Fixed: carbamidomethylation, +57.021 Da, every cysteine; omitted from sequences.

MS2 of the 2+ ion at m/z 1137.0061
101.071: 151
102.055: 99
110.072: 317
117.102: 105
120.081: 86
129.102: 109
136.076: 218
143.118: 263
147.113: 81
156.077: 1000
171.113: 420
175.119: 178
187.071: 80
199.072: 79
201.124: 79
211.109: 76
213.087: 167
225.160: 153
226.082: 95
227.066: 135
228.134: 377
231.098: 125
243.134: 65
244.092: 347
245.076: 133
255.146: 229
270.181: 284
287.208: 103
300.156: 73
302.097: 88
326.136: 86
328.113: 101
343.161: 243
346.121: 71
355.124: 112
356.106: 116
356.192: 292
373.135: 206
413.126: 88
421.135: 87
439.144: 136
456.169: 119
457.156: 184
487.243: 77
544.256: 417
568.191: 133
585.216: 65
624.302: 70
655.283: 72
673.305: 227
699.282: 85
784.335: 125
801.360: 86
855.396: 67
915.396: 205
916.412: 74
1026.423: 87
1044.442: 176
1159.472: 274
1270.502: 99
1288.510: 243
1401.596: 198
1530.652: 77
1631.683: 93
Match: GLVQ(+0.98)DKTELEDENQEGMTVH [0.45]; alternatively GLVQDKTELEDENQEGMTVH with an M+1 precursor [0.45]
Organism: Homo sapiens; Precursor neutral mass: 2271.998 Da
Marked peaks, assuming the first: 101.071 = imm. Q, 102.055 = imm. E, 110.072 = imm. H, 143.118 = a2, 156.077 = y1, 171.113 = b2, 187.071 = internal EG, 201.124 = internal TV, 213.087 = internal TE-H2O, 226.082 = internal EN-H2O, 231.098 = internal TE, 243.134 = internal EL, 244.092 = internal EN, 245.076 = internal Q(+0.98)D, 255.146 = y2, 270.181 = b3, 356.192 = y3, 544.256 = y5, 655.283 = y6-H2O, 673.305 = y6, 784.335 = y7-NH3, 801.360 = y7, 915.396 = y8, 1026.423 = y9-H2O, 1044.442 = y9, 1159.472 = y10, 1270.502 = y11-H2O, 1288.510 = y11, 1401.596 = y12, 1530.652 = y13, 1631.683 = y14

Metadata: Derived from Homo sapiens. Recorded for this sample: material: breast tumour tissue (FFPE) spiked with super-SILAC mix. Fragmentation | HCD.